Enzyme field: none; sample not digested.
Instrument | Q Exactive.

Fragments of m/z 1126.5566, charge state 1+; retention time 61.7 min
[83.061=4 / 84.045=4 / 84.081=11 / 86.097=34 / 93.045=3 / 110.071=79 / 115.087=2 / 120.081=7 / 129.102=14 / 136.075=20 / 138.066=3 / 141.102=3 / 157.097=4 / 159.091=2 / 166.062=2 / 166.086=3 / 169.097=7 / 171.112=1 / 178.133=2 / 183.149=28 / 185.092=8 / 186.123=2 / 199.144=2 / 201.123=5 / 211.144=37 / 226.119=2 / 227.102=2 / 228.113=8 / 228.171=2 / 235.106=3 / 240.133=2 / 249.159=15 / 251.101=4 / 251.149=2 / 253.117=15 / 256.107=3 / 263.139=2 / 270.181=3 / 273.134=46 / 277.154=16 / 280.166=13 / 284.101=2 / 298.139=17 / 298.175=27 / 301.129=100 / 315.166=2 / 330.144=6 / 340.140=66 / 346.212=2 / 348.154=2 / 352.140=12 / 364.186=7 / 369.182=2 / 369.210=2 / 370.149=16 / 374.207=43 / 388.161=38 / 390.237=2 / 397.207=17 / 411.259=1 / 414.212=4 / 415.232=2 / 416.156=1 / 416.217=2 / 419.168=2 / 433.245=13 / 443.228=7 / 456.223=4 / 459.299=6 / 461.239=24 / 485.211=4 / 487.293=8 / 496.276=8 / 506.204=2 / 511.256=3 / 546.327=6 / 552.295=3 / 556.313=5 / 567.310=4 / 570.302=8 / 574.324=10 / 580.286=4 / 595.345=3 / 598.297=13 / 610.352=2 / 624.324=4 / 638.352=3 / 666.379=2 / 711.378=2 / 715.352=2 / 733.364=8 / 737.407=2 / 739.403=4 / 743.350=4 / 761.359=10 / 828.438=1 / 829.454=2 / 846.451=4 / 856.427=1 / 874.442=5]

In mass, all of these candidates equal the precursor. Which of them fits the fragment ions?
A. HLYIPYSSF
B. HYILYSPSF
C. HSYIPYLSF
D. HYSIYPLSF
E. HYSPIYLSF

Answer: E
Matched b and y ions per candidate: 5 for A, 5 for B, 7 for C, 7 for D and 9 for E.

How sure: 99%
Assignments: {"166.086": "y1", "253.117": "y2", "739.403": "y6", "301.129": "b2", "388.161": "b3", "485.211": "b4", "598.297": "b5", "761.359": "b6", "874.442": "b7", "235.106": "y2-H2O", "511.256": "y4-H2O", "580.286": "b5-H2O", "743.350": "b6-H2O", "856.427": "b7-H2O", "273.134": "a2", "570.302": "a5", "733.364": "a6", "846.451": "a7", "280.166": "SPI-H2O internal", "298.175": "SPI internal", "330.144": "YSP-H2O internal", "348.154": "YSP internal", "364.186": "YLS internal", "374.207": "PIY internal", "390.237": "IYL internal", "461.239": "YSPI internal", "487.293": "PIYL internal", "574.324": "PIYLS internal", "86.097": "imm(L/I)", "110.071": "imm(H)", "120.081": "imm(F)", "136.075": "imm(Y)"}